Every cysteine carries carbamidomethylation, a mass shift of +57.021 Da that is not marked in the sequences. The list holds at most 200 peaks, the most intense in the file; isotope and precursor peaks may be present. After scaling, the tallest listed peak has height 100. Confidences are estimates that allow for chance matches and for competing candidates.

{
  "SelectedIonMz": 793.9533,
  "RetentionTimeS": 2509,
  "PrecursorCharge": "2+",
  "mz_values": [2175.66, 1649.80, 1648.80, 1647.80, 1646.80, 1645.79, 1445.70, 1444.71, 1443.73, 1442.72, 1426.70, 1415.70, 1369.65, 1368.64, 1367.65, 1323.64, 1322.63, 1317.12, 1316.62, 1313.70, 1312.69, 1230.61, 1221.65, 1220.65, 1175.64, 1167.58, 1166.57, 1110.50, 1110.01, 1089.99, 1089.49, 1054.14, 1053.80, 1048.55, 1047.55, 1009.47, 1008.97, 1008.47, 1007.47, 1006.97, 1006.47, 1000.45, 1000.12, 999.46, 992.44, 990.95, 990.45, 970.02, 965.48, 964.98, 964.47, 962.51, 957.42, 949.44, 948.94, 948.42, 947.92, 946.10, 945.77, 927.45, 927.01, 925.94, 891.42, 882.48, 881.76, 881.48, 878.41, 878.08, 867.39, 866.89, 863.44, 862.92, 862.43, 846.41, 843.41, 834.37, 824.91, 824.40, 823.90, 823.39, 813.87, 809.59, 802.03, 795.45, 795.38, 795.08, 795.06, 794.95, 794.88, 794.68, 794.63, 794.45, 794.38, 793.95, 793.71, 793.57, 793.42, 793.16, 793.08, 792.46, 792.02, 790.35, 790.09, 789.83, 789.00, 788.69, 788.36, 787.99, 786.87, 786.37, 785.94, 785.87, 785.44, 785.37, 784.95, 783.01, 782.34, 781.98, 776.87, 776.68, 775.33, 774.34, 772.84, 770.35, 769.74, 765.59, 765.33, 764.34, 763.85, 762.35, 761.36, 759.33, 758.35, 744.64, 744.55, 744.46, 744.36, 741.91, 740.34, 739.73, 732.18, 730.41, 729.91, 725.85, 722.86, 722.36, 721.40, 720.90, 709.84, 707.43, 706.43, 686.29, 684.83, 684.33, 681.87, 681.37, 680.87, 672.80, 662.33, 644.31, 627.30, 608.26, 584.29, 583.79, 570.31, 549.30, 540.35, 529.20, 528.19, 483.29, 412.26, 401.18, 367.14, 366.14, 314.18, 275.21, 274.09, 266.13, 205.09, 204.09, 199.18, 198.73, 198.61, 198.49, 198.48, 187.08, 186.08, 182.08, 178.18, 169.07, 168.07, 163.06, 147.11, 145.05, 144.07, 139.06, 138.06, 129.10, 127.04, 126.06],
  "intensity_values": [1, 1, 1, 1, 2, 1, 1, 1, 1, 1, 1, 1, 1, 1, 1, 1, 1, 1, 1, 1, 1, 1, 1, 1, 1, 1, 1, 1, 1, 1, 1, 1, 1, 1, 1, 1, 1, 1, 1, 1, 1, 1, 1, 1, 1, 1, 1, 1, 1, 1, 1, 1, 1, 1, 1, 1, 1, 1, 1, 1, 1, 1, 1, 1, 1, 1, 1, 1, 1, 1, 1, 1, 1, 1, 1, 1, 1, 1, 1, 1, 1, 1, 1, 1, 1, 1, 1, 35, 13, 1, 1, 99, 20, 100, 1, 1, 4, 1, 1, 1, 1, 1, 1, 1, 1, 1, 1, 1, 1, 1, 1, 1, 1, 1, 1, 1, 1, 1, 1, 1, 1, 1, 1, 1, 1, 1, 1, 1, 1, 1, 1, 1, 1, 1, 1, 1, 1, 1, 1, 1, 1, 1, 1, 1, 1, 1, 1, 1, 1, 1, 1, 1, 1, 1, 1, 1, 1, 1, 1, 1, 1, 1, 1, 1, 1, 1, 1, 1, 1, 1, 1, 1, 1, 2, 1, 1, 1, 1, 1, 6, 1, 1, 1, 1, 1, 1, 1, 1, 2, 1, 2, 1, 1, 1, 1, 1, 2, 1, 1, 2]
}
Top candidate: ILGQKPEDGGGFLKK (prob. 0.65)
Neutral mass: 1585.892 Da
Fragment ions: 129.10 y1-H2O, 147.11 y1, 199.18 a2, 275.21 y2, 412.26 b4, 540.35 b5, 680.87 y13++, 681.37 y13++ 13C, 681.87 y13++ 13C2, 706.43 y7, 707.43 y7 13C, 720.90 b14++, 721.40 b14++ 13C, 784.95 p-H2O++, 785.44 p-NH3++, 785.94 p-NH3++ 13C, 793.95 p++, 794.45 p++ 13C, 881.48 b8, 882.48 b8 13C, 1047.55 y10, 1048.55 y10 13C, 1175.64 y11, 1312.69 b13, 1313.70 b13 13C

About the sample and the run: The enzyme used for digestion was trypsin. Mass spectrometer Orbitrap Fusion Lumos, fragmentation HCD.